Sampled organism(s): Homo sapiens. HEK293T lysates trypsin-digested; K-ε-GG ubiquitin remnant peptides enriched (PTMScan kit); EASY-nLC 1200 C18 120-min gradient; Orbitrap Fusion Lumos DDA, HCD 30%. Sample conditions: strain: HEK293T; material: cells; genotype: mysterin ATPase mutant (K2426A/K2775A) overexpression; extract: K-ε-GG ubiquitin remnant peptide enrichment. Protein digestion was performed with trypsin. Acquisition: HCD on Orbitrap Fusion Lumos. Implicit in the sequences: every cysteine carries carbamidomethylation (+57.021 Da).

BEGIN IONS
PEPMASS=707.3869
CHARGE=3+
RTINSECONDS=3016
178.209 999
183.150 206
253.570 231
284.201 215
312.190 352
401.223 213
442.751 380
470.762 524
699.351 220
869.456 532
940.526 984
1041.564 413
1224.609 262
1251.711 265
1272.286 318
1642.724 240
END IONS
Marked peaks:
ion	m/z
y9	940.526
y9^2	470.762
y10 +T	1041.564
y12 +PI	1251.711
b7	869.456
ID: LK(gg)EQGQAPITPQQGQALAK
Confidence: tentative